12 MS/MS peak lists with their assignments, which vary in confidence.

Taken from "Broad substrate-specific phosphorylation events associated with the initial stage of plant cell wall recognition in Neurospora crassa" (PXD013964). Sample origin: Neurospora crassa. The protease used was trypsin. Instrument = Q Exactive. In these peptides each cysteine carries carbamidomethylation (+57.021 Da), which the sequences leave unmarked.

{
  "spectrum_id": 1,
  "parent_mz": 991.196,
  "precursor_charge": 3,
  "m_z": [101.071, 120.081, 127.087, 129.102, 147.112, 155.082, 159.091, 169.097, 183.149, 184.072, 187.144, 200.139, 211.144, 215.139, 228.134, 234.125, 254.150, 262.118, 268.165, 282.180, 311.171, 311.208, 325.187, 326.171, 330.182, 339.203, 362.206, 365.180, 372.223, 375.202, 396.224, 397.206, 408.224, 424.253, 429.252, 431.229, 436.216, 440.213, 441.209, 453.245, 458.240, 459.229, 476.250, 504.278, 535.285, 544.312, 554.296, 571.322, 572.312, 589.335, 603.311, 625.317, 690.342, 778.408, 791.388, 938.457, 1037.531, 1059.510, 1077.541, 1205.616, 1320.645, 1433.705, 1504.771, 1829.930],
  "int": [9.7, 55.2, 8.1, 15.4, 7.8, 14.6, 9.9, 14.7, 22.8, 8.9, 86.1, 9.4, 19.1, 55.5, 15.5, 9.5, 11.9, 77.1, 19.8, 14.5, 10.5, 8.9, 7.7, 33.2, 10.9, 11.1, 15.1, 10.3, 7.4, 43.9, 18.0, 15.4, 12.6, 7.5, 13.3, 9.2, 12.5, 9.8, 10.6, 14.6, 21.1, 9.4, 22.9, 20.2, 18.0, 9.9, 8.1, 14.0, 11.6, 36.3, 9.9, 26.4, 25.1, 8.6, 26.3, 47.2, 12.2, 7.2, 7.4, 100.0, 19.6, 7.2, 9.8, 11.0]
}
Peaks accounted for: 120.081 = imm F; 127.087 = internal GP-CO; 129.102 = y1-H2O; 147.112 = y1; 155.082 = internal GP; 169.097 = internal PA; 183.149 = internal PL-CO; 187.144 = a2; 200.139 = internal NL-CO; 211.144 = internal PL; 215.139 = b2; 228.134 = internal NL; 234.125 = internal FN-CO; 254.150 = internal VGP; 262.118 = internal FN; 268.165 = internal GPL; 282.180 = internal PLA; 325.187 = internal NPL; 326.171 = internal PLD; 339.203 = internal GPLA; 362.206 = b3; 372.223 = y3-H2O; 375.202 = internal IFN; 396.224 = internal PLAN; 397.206 = internal PLDA; 440.213 = internal NPLD; 458.240 = b4-H2O; 476.250 = b4; 504.278 = y5; 571.322 = b5-H2O; 572.312 = b5-NH3; 589.335 = b5; 603.311 = y12^2; 625.317 = internal PLDALD; 690.342 = y7; 791.388 = y8; 938.457 = y9; 1037.531 = y10; 1205.616 = y12; 1320.645 = y13; 1504.771 = y15; 1829.930 = y18
ID: TIFNLVGPLANPLDALDPAVFTGEGGKDK at M+2
Assignment confidence: 99%
Theoretical neutral mass: 2968.5546 Da

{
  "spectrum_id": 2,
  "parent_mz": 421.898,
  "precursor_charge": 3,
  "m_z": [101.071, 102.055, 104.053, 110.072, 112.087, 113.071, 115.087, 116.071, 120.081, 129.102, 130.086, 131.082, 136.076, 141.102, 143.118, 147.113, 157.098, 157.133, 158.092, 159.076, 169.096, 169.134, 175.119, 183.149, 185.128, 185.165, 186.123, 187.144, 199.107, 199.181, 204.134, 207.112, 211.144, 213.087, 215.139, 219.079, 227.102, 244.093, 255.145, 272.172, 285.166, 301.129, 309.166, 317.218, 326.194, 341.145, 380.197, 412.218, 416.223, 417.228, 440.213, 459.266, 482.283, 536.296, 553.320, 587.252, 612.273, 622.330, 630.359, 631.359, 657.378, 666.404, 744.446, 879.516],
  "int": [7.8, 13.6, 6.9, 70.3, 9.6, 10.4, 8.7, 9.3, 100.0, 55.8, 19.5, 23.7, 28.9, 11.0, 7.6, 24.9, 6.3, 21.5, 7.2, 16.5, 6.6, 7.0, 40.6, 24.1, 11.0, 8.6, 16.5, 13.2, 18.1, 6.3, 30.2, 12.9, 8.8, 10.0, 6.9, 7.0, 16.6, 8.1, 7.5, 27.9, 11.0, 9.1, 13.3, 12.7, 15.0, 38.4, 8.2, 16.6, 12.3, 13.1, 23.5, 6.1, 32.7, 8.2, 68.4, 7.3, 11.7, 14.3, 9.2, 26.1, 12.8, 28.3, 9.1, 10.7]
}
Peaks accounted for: none made
ID: unassigned

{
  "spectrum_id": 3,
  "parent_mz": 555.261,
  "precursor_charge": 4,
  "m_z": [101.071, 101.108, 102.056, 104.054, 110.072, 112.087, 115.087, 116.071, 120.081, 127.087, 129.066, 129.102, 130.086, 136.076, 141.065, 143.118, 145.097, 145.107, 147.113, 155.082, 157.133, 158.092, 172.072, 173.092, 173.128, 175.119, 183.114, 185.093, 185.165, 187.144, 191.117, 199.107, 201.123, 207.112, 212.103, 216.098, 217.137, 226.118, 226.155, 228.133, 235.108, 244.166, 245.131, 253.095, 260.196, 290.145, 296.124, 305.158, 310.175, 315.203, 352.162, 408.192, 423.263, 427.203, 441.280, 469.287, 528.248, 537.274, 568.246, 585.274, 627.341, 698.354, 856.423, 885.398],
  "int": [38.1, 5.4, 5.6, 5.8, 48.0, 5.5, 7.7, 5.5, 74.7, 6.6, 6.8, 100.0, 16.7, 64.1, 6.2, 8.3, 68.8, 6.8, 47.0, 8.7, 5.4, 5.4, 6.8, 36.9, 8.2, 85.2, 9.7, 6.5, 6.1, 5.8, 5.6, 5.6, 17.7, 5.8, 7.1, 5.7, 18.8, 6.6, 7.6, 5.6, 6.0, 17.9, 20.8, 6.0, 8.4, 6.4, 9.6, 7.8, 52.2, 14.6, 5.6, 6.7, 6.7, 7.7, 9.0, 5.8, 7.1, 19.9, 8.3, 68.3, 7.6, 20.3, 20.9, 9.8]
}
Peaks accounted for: 101.071 = internal AG-CO; 110.072 = imm H; 112.087 = imm R-NH3; 120.081 = imm F; 129.066 = internal AG; 145.097 = a2; 155.082 = b2-H2O; 158.092 = y1-NH3; 172.072 = internal GN; 173.092 = b2; 175.119 = y1; 212.103 = b3-H2O; 216.098 = internal NT; 290.145 = y2; 427.203 = y3; 528.248 = y4; 568.246 = y5-NH3; 585.274 = y5; 698.354 = y6; 856.423 = y8
ID: TAGNTTGTHNTGTFGTIGTHDR at M+1
Assignment confidence: 70%
Competing matches: TAGN(+0.98)TTGTHNTGTFGTIGTHDR 10%; TAGNTTGTHN(+0.98)TGTFGTIGTHDR 10%
A deamidated peptide is hard to tell from a heavier isotope of the unmodified one.

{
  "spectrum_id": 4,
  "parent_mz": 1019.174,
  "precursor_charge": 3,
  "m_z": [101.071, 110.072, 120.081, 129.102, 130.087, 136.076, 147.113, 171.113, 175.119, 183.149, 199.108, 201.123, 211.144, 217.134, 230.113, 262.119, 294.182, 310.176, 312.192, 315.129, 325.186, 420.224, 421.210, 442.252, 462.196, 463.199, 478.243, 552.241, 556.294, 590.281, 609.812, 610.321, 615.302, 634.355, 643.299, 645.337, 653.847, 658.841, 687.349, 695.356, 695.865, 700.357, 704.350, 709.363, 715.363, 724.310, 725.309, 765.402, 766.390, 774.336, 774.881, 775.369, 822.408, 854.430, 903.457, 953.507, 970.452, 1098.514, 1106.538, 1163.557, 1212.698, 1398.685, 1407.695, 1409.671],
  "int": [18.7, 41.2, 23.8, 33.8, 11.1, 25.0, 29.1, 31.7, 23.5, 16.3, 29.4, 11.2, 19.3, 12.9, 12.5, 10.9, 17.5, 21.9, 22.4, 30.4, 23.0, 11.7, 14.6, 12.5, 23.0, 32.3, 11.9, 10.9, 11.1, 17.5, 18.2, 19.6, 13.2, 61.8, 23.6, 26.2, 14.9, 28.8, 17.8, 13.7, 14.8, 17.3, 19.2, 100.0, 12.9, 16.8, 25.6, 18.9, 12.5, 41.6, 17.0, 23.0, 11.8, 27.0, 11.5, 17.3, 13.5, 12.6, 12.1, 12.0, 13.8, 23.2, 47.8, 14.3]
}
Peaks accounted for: 101.071 = imm Q; 110.072 = imm H; 120.081 = imm F; 129.102 = y1-H2O; 130.087 = y1-NH3; 136.076 = imm Y; 147.113 = y1; 171.113 = a2; 183.149 = internal PL-CO; 199.108 = b2; 211.144 = internal PL; 262.119 = internal FGG; 294.182 = b3-H2O; 310.176 = y2; 312.192 = b3; 325.186 = internal PVQ; 420.224 = y3-H2O; 421.210 = y3-NH3; 590.281 = b5; 609.812 = b11^2; 634.355 = y5; 643.299 = internal PFGGFH; 645.337 = b12^2; 700.357 = b13-H2O^2; 704.350 = y12^2; 709.363 = b13^2; 765.402 = y6; 774.881 = b14^2; 822.408 = b7-H2O; 953.507 = b8; 1106.538 = y9; 1163.557 = y10; 1407.695 = y12
ID: TPLYDLHLAHGAQMVPFGGFHMPVQYK at M+1
Assignment confidence: 99%
Theoretical neutral mass: 3053.5044 Da

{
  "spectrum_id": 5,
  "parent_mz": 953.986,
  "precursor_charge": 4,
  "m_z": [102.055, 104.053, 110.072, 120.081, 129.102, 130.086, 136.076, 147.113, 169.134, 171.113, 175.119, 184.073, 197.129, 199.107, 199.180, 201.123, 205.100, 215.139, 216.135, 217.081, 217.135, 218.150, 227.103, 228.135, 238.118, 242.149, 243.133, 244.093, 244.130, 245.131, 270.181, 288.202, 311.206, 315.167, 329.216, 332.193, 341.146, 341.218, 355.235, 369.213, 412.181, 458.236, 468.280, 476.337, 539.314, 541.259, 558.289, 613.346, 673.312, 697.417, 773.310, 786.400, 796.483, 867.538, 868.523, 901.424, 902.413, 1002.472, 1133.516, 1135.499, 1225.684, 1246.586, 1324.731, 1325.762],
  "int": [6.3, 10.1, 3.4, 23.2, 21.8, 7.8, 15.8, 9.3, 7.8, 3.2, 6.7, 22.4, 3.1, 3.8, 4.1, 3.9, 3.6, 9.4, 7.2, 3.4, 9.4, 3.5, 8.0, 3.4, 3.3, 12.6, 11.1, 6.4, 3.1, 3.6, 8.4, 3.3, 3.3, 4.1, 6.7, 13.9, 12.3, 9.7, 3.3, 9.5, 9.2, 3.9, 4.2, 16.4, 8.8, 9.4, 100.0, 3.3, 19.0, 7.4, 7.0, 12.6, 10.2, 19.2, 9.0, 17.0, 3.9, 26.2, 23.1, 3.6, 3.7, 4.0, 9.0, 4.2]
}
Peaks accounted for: 102.055 = imm E; 104.053 = imm M; 120.081 = imm F; 129.102 = y1-H2O; 130.086 = y1-NH3; 147.113 = y1; 171.113 = internal GI; 197.129 = internal TL-H2O; 199.107 = b2-NH3; 201.123 = y2-NH3; 215.139 = internal TL; 216.135 = b2; 217.081 = internal TD; 217.135 = internal LM-CO; 218.150 = y2; 227.103 = internal PE; 243.133 = internal IE; 244.093 = internal EN; 245.131 = internal LM; 270.181 = internal GIV; 311.206 = b3-H2O; 315.167 = y3-NH3; 329.216 = b3; 332.193 = y3; 341.146 = internal PEN; 341.218 = internal GIVA; 369.213 = internal IPTG; 412.181 = internal PENA; 458.236 = internal PFGGV; 468.280 = internal PTGIV; 539.314 = internal PTGIVA; 541.259 = y5-NH3; 558.289 = y5; 613.346 = b13^2; 673.312 = y6; 697.417 = b7; 786.400 = y7; 796.483 = b8; 867.538 = b9; 901.424 = y8; 1002.472 = y9; 1133.516 = y10; 1225.684 = b13; 1246.586 = y11
ID: SKIPTGIVAPFGGVIENNADETLEILMTDLDPENAK at M+1
Assignment confidence: 40%
Competing matches: SKIPTGIVAPFGGVIEN(+0.98)NADETLEILMTDLDPENAK 25%; SKIPTGIVAPFGGVIENN(+0.98)ADETLEILMTDLDPENAK 25%
A deamidated peptide is hard to tell from a heavier isotope of the unmodified one.

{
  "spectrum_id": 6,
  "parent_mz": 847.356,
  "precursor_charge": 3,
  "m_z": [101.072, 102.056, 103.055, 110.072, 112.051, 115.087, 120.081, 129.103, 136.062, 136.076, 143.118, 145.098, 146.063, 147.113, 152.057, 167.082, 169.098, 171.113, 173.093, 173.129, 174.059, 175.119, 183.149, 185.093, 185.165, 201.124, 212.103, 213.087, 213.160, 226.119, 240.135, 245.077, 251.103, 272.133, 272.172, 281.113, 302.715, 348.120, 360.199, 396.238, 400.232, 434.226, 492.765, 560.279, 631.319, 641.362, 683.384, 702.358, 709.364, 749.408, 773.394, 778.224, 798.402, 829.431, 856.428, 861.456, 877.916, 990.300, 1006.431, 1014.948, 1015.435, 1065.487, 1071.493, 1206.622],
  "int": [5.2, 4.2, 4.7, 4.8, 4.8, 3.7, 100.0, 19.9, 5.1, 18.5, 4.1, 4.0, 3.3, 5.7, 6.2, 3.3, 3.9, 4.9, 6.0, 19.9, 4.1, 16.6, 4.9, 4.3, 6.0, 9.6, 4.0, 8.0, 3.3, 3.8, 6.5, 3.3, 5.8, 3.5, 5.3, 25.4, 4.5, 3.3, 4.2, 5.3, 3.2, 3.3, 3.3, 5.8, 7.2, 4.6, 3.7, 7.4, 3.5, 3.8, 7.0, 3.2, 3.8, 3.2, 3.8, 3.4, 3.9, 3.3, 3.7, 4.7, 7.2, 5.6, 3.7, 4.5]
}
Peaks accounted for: 102.056 = imm E; 175.119 = y1; 272.133 = b2; 360.199 = y3; 560.279 = y5; 631.319 = y6; 702.358 = y7; 773.394 = y8; 778.224 = b6; 856.428 = y9-CH4SO; 990.300 = b8
ID: RDS(+79.97)S(+79.97)TAPDLISDEAM(+15.99)AAAAEANR at M+2
Assignment confidence: 35%
Competing matches: RDS(+79.97)ST(+79.97)APDLISDEAM(+15.99)AAAAEANR at M+2 25%; RDSS(+79.97)T(+79.97)APDLISDEAM(+15.99)AAAAEANR at M+2 20%
The fragments leave the site open.

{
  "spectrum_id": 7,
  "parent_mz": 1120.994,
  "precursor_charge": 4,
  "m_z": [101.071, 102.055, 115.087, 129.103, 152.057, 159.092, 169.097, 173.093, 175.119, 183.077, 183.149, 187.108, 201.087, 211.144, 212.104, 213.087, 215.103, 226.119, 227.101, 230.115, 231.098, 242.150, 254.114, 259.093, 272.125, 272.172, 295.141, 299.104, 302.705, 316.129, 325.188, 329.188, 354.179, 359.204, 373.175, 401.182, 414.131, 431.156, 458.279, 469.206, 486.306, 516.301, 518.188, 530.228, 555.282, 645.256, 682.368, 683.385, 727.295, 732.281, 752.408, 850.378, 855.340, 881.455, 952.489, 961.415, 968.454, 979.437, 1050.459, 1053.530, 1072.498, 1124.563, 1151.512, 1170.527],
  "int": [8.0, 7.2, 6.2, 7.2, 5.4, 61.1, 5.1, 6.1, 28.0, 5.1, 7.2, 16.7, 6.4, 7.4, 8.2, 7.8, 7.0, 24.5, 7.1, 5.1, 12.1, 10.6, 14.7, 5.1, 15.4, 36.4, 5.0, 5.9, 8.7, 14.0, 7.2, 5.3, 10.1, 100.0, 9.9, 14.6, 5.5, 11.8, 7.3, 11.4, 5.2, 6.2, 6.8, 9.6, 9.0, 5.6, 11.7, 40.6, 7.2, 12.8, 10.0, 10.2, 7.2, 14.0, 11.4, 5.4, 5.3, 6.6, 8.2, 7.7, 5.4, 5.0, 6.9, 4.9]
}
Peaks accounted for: 101.071 = imm Q; 102.055 = imm E; 159.092 = imm W; 173.093 = internal AT; 175.119 = y1; 183.077 = internal EA-H2O; 187.108 = a2; 201.087 = internal EA; 212.104 = internal QT-H2O; 213.087 = internal TE-H2O; 215.103 = b2; 226.119 = internal PQ; 227.101 = internal PE; 230.115 = internal QT; 231.098 = internal TE; 242.150 = internal LQ; 259.093 = internal EE; 272.172 = y2; 316.129 = internal WE; 325.188 = internal PQV; 354.179 = internal PQQ; 359.204 = y3; 373.175 = internal EATA; 401.182 = b3; 431.156 = internal WED; 458.279 = y4; 469.206 = internal PQQD; 518.188 = internal WEDS; 530.228 = b4; 555.282 = internal PESLQ; 645.256 = b5; 683.385 = y6; 727.295 = internal PQQDEE; 732.281 = b6; 752.408 = y7-H3PO4; 850.378 = y7; 881.455 = y8-H3PO4; 952.489 = y9-H3PO4; 961.415 = y8-H2O; 979.437 = y8; 1050.459 = y9; 1053.530 = y10-H3PO4; 1124.563 = y11-H3PO4; 1151.512 = y10
ID: DVWEDSPESLQLQTEVSTPQQDEEQTEEATAES(+79.97)PQVSPR at M+1
Assignment confidence: 85%
Theoretical neutral mass: 4478.9399 Da

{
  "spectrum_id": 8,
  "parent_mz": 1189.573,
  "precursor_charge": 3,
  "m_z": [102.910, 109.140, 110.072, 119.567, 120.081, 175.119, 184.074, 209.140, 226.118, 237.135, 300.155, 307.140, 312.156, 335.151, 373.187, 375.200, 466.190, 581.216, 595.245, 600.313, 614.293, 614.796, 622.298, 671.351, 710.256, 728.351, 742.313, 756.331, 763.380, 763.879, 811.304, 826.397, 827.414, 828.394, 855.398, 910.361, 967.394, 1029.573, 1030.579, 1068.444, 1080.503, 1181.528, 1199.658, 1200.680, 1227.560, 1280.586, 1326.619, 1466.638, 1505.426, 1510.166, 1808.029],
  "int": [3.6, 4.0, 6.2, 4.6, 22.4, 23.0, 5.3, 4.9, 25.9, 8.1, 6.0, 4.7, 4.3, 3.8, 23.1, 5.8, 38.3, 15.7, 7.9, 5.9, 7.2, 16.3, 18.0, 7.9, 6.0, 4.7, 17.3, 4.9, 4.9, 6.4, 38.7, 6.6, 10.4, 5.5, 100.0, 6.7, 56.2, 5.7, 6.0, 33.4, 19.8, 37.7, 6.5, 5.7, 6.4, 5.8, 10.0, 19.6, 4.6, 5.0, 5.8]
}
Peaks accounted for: 110.072 = imm H; 120.081 = imm F; 175.119 = y1; 209.140 = a2; 226.118 = internal PQ; 237.135 = b2; 300.155 = internal LGE; 335.151 = y2; 373.187 = internal PQF; 375.200 = internal QFV; 466.190 = y3; 581.216 = y4; 595.245 = b5; 600.313 = internal PQFVQ; 614.293 = b10^2; 614.796 = b10^2 13C; 671.351 = internal PQFVQA; 710.256 = y5; 742.313 = b6; 763.380 = b13^2; 763.879 = b13^2 13C; 811.304 = y6; 826.397 = b15-H2O^2; 855.398 = b7; 910.361 = y7; 967.394 = y8; 1068.444 = y9; 1080.503 = b9; 1181.528 = y10; 1227.560 = b10; 1280.586 = y11; 1466.638 = y13
ID: HVNDEFLPQFVQASGVFALGEVLTGVTEDMCR at M+1
Assignment confidence: 80%
Competing matches: HVNDEFLPQFVQ(+0.98)ASGVFALGEVLTGVTEDMCR 20%
A deamidated peptide is hard to tell from a heavier isotope of the unmodified one.

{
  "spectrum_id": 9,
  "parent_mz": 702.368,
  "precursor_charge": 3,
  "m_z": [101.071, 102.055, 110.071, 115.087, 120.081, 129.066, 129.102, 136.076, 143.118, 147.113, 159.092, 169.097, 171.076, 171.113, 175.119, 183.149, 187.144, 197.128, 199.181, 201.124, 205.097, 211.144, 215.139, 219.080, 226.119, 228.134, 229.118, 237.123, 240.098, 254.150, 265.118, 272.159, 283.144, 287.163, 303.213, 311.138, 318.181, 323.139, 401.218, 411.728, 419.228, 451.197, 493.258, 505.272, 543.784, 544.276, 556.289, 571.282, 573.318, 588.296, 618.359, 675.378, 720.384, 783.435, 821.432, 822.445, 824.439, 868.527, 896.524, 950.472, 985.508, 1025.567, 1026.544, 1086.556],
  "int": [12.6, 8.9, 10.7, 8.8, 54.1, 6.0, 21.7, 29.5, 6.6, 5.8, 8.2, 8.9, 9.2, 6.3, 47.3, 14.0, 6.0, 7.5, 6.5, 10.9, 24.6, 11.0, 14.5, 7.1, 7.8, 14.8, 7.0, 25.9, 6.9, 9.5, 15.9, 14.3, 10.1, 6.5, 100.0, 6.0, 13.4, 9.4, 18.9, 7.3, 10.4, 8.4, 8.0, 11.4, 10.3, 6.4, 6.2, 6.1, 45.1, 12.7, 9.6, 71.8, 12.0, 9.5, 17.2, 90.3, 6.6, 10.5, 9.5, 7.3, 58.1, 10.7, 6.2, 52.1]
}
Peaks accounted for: 101.071 = imm Q; 102.055 = imm E; 120.081 = imm F; 175.119 = y1; 201.124 = a2; 229.118 = b2; 287.163 = y5^2; 556.289 = y5-NH3; 573.318 = y5; 720.384 = y6; 783.435 = b7; 821.432 = y7; 868.527 = a8; 896.524 = b8; 950.472 = y8; 1025.567 = b9
ID: VELRPTSIEQETFPAMVR at M+2
Assignment confidence: 95%
Theoretical neutral mass: 2102.0830 Da

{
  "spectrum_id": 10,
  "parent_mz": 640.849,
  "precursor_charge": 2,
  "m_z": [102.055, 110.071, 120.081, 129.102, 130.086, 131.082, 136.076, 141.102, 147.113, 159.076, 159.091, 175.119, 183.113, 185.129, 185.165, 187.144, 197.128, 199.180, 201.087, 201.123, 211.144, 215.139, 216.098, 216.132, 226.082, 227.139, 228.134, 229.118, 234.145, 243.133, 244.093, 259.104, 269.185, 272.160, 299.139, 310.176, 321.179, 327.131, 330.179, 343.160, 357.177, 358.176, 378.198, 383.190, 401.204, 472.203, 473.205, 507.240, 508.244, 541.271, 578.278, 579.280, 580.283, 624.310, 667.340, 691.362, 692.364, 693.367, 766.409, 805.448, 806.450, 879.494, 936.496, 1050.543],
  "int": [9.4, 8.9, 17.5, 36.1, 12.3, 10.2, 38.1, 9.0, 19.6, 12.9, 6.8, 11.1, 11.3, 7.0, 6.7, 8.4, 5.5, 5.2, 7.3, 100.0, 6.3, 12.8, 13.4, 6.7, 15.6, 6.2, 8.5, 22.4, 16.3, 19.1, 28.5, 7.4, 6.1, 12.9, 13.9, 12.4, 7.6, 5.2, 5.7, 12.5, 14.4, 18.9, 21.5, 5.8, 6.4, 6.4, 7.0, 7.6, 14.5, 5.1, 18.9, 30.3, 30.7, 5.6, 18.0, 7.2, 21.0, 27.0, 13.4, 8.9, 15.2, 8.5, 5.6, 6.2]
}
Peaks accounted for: 102.055 = imm E; 129.102 = y1-H2O; 130.086 = y1-NH3; 131.082 = a2; 136.076 = imm Y; 147.113 = y1; 159.076 = b2; 272.160 = b3; 310.176 = y2; 383.190 = b4-H2O; 401.204 = b4; 667.340 = y6; 766.409 = y7; 879.494 = y8
ID: SALELVSGNVYK at M+1
Assignment confidence: 99%
Theoretical neutral mass: 1278.6820 Da

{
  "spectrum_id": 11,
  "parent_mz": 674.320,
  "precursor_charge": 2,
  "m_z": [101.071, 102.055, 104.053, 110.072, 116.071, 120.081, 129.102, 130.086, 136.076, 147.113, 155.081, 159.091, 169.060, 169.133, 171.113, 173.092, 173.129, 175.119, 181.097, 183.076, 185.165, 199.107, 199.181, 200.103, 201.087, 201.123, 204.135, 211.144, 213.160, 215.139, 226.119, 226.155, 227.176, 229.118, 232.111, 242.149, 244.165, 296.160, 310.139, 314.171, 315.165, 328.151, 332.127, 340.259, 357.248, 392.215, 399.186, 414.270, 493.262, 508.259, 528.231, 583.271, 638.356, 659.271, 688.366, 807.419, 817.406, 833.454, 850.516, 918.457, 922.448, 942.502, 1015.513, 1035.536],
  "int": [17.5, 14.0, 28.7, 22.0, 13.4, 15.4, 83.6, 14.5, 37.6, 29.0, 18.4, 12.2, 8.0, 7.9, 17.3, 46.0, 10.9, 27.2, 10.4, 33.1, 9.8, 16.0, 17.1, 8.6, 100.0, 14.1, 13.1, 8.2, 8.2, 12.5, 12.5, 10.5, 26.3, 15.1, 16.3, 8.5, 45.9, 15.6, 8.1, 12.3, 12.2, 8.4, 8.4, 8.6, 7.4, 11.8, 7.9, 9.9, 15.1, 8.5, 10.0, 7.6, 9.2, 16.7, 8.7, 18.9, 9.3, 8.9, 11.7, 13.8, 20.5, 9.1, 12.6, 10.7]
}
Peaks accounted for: 102.055 = imm E; 104.053 = imm M; 129.102 = y1-H2O; 130.086 = y1-NH3; 147.113 = y1; 173.092 = a2; 183.076 = b2-H2O; 201.087 = b2; 226.155 = y2-H2O; 244.165 = y2; 310.139 = internal PTE-H2O; 328.151 = internal PTE; 332.127 = b3; 357.248 = y3; 399.186 = internal PTEA; 508.259 = y9^2; 528.231 = internal PTEAE; 659.271 = b6; 688.366 = y6; 817.406 = y7; 918.457 = y8; 1015.513 = y9
ID: AEMPTEAEMLPK at M+1
Assignment confidence: 99%
Theoretical neutral mass: 1345.6258 Da

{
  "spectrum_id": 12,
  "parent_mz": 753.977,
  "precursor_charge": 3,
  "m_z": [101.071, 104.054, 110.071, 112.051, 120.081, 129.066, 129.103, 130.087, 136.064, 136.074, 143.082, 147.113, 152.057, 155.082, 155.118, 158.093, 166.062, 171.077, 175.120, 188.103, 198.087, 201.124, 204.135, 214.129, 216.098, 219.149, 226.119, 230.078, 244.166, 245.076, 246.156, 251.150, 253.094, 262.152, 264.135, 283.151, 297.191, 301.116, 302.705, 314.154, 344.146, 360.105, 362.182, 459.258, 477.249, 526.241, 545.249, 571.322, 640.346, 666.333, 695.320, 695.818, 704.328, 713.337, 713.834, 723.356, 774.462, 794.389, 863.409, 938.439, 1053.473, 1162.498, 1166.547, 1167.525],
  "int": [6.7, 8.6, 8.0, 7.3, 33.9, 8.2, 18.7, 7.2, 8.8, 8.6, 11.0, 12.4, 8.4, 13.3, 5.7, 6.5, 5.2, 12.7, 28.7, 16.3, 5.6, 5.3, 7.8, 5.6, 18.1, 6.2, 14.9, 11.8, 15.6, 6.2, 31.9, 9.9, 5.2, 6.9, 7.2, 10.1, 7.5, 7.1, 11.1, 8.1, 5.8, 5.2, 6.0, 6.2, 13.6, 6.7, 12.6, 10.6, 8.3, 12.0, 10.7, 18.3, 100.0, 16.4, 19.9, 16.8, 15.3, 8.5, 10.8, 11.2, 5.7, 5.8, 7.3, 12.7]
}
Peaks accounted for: 101.071 = imm Q; 104.054 = imm M; 110.071 = imm H; 120.081 = imm F; 158.093 = y1-NH3; 175.120 = y1; 188.103 = a2; 198.087 = b2-H2O; 216.098 = b2; 226.119 = internal AGP; 262.152 = y2; 301.116 = internal DQG; 362.182 = y7-H3PO4^2; 666.333 = y6-H3PO4; 723.356 = y7-H3PO4; 794.389 = y8-H3PO4; 938.439 = y10-H3PO4; 1053.473 = y11-H3PO4; 1167.525 = y12-H3PO4
ID: NTTDQGMFVNDGSAGPS(+79.97)THSR at M+1
Assignment confidence: 50%
Competing matches: NTTDQGMFVNDGSAGPST(+79.97)HSR at M+1 35%
The fragments leave the site open.